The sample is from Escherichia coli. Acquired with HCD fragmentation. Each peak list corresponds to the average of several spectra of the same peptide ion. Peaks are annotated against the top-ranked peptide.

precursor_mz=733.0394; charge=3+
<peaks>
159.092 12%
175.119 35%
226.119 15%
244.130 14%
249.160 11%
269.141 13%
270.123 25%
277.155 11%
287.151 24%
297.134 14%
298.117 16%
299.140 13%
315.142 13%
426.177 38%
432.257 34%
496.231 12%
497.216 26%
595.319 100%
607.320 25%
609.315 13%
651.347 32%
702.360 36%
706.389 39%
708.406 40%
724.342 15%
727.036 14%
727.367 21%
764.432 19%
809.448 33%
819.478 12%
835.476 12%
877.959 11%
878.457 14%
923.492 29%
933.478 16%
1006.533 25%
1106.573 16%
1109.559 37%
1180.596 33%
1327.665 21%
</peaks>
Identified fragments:
* 175.119 = y1 +R
* 432.257 = y4 +GSI
* 595.319 = y5 +Y
* 708.406 = y6 +I
* 809.448 = y7 +T
* 923.492 = y8 +N
* 1109.559 = y10 +GE
* 1180.596 = y11 +A
* 1327.665 = y12 +F
* 877.959 = y16(2+)
* 315.142 = b2 +QW
* 933.478 = y17-17(2+)
* 297.134 = b2-18
* 298.117 = b2-17
* 426.177 = b3-17
* 496.231 = b4-18
* 497.216 = b4-17
* 609.315 = b5-18
* 724.342 = b6-18
* 287.151 = a2
* 727.036 = parent-18(3+)
* 727.367 = parent-17(3+)
* 244.130 = internal DK
* 249.160 = internal IY-28
* 277.155 = internal IY
* 159.092 = immonium W
* 878.457 = y16(2+) M+1
Candidates, best first:
1) QWQAIDKFAGENTIYGSIR [99%]
Mods: none; Molecular formula: C99H149N27O30; Bonds covered: 11 of 18; Organism: Escherichia coli; Residues the ladder does not order: Q1-W2, A4-K7, G10-E11, G16-I18